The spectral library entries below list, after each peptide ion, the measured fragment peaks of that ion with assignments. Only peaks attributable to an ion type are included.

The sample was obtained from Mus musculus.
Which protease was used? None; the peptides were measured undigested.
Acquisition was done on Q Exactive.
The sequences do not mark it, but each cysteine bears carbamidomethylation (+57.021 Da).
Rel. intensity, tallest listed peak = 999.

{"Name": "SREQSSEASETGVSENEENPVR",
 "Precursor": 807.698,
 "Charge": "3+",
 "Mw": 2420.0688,
 "masses": [102.055, 175.119, 217.082, 371.239, 485.279, 588.274, 616.256, 625.269, 804.343, 857.404, 986.438, 1073.478, 1091.451, 1192.484, 1249.520],
 "heights": [261, 375, 326, 431, 384, 291, 394, 213, 377, 420, 455, 999, 503, 295, 342],
 "ann": ["imm(E)", "y1", "internal SE", "y3", "y4", "b5", "b12-18(2+)", "b12(2+)", "b7", "y7", "y8", "y9", "b10", "b11", "b12"]}
Posterior probability: 0.99